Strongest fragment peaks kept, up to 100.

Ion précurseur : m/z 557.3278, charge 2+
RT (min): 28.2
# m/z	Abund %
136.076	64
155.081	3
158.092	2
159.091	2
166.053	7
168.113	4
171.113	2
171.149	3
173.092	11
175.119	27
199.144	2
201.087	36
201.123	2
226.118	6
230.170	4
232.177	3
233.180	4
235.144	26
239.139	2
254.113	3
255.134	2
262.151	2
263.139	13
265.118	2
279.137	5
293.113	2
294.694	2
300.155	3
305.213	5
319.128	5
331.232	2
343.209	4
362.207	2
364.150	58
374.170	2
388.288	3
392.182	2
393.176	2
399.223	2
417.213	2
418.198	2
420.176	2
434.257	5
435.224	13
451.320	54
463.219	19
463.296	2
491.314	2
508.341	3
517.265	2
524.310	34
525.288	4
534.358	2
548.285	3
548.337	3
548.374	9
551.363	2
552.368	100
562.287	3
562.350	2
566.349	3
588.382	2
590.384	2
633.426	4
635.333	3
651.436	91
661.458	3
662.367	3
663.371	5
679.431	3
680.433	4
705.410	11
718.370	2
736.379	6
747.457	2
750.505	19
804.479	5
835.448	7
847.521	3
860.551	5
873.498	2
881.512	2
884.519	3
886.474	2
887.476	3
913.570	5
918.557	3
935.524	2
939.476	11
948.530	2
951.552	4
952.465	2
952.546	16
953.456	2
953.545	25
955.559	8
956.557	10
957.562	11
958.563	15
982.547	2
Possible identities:
- AEYVVTK(tmtpro) - 0.95
Chemical formula: C45[13C]7H85N9[15N]2O15
Share of listed intensity explained: 60%
Cleavages seen: 5 of 6
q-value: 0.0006
Taxon: Mus musculus
Stretches of unproven order: A1-E2
Fragment assignments:
Imm-Y: 136.076
VV-CO internal: 171.149
a2: 173.092
VV internal: 199.144
b2: 201.087
VT internal: 201.123
YV-CO internal: 235.144
YV internal: 263.139
EY-CO internal: 265.118
EY internal: 293.113
tag ion: 305.213
YVV internal: 362.207
b3: 364.150
EYV-H2O internal: 374.170
EYV internal: 392.182
a4: 435.224
y1: 451.320
b4: 463.219
y2-H2O: 534.358
y2: 552.368
b5: 562.287
y3-H2O: 633.426
y3: 651.436
y4: 750.505
y5: 913.570

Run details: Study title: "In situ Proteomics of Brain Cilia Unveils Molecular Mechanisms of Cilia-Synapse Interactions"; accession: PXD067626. Species sampled: Mus musculus. Conditions of this sample: extract: streptavidin-enriched biotinylated proteins; fraction: fraction 2. Proteolysis: trypsin. Fragmentation mode: HCD.